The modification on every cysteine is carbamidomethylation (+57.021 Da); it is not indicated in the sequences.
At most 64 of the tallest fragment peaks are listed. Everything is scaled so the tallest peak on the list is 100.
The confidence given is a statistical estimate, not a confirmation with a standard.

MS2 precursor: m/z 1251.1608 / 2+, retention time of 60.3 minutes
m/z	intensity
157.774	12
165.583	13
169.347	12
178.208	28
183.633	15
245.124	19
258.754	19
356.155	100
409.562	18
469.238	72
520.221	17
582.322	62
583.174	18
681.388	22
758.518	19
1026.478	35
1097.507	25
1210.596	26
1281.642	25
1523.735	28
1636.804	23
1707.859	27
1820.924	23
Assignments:
b3 356.155
b4 469.238
b5 582.322
b6 681.388
y10 1026.478
y11 1097.507
y12 1210.596
y13 1281.642
y15 1523.735
y16 1636.804
y17 1707.859
y18 1820.924
Proposed peptides:
  (ac)-NAQLLVLAINQALASEAFSTAGTR [40%]
  none of these [60%]
Neutral mass: 2500.307 Da

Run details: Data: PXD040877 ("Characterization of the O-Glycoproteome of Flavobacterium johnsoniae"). Origin (species): Flavobacterium johnsoniae UW101. Digestion enzyme: trypsin. Measurements were performed with Orbitrap Fusion Lumos as the instrument.